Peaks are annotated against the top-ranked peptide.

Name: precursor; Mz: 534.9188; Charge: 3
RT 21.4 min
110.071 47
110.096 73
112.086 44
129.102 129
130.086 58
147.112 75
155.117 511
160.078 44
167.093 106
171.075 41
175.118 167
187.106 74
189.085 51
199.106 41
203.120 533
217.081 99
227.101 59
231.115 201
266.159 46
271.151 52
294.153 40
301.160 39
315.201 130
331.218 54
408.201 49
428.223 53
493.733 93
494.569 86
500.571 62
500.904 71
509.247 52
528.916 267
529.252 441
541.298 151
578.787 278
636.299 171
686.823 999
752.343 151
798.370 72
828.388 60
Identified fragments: {"y1": 175.118, "y2": 331.218, "y6++": 408.201, "y8++": 493.733, "y9++": 529.252, "y10++": 578.787, "y11++": 636.299, "y12++": 686.823, "y13++": 752.343, "b2": 231.115, "y6-NH3": 798.370, "a2": 203.120, "precursor-H2O+++": 528.916, "TD-CO internal": 189.085, "PE-CO internal": 199.106, "TD internal": 217.081, "PE internal": 227.101, "imm R-NH3": 112.086}
First choice: VMTDVAGNPEEERR
Estimated confidence: near certain
Molecular formula: C64H107N21O25S
Precursor error: -7.6 ppm
Matched intensity: 65%
Cleavages seen: 9 of 13
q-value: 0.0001
Protein match: SWI/SNF-related matrix-associated actin-dependent regulator of chromatin subfamily D member 3 (SMARCD3, Q6STE5)
Residues: 433-446
Precursor neutral mass: 1601.735 Da
Residues whose order the peaks leave open: G7-N8, P9-E12

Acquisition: This one is from Homo sapiens. Conditions of this sample: strain: Expi293F; material: purified recombinant PBAF complex bound to acetylated nucleosome; treatment: DSS cross-linking with ADP-BeF3. For digestion, trypsin was used. Spectra were acquired by HCD fragmentation; the instrument was Q Exactive.